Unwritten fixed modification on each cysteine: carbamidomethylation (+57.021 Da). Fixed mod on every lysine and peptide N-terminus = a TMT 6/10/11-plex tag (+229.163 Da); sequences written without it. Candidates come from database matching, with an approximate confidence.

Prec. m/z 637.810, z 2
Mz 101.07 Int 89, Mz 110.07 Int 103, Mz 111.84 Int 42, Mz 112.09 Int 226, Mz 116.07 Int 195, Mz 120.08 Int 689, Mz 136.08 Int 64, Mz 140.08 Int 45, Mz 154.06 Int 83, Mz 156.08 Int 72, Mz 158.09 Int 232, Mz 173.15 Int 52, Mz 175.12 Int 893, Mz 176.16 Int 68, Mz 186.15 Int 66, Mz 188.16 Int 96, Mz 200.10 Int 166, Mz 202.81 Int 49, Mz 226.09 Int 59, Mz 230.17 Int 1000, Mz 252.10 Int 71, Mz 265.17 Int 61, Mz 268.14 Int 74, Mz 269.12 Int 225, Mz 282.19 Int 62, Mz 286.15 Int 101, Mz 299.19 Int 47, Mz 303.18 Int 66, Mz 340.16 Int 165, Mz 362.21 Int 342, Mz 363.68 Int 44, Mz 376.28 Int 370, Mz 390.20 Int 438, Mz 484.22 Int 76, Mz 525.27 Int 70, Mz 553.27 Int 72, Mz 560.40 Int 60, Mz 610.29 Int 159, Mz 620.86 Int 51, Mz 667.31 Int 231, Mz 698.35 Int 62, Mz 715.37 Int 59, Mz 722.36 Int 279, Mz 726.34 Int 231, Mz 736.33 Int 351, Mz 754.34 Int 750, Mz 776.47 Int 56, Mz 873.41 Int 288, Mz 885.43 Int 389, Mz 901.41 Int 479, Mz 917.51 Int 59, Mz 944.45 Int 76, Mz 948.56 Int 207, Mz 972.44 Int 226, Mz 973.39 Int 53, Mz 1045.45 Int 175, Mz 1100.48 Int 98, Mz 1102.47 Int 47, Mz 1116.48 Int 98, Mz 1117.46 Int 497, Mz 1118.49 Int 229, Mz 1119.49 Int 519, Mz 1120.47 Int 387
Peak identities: 175.12 = y1 +R, 303.18 = y2 +Q, 722.36 = y7, 885.43 = y8 +Y, 390.20 = b1 +C, 553.27 = b2 +Y, 610.29 = b3 +G, 667.31 = b4 +G, 754.34 = b5 +S, 901.41 = b6 +F, 972.44 = b7 +A, 158.09 = y1-NH3, 286.15 = y2-NH3, 736.33 = b5-H2O, 362.21 = a1, 525.27 = a2, 873.41 = a6, 944.45 = a7, 200.10 = internal-AQ, 101.07 = imm(Q), 112.09 = imm(R-NH3), 120.08 = imm(F), 136.08 = imm(Y), 230.17 = intact tag
Candidate peptides:
1) CYGGSFAQR | 99%
Elemental formula: C52[13C]4H84N15[15N]O16S
Calculated mass: 1273.6076 Da
Cleavages seen: 8 of 8
Order not shown by the fragments: none

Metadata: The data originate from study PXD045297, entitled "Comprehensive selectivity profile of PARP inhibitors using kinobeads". The sample analysed here came from Homo sapiens. The enzyme used for digestion was trypsin.